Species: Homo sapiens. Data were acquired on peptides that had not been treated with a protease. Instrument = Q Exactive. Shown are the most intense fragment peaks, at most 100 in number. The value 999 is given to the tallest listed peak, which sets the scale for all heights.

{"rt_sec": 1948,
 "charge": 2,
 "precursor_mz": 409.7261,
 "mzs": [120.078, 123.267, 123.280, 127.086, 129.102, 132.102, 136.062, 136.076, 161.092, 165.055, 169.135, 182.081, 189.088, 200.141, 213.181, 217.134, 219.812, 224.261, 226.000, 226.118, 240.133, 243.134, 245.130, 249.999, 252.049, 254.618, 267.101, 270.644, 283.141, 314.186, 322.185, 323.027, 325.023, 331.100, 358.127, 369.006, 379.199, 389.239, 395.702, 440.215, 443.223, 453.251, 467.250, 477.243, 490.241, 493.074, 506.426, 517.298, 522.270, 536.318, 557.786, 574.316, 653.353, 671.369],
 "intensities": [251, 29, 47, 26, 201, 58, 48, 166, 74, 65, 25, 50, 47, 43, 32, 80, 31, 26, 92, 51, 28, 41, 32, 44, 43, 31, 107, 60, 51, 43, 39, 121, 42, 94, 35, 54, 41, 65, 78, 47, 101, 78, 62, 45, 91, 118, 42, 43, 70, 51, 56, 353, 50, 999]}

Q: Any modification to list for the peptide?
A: No, none.

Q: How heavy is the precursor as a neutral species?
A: From (m/z − 1.00728) × 2 we get 817.438 Da.

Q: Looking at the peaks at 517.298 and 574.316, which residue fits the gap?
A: Delta = 57.018; match: glycine (G) (residue mass 57.021).

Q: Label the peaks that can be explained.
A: 132.102 (y1 +L), 389.239 (y3 +KE), 517.298 (y5 +GA), 574.316 (y6 +G), 671.369 (y7 +P), 245.130 (b2 +FP), 243.134 (y2-H2O), 653.353 (y7-H2O), 217.134 (a2), 200.141 (int AK), 283.141 (int PGGA), 120.078 (F immonium)

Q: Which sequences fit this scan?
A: FPGGAKEL
Estimated confidence: 99%
Runners-up: none

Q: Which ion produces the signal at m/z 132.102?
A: m/z 132.102 is y1: the last residue (L), charge 1+.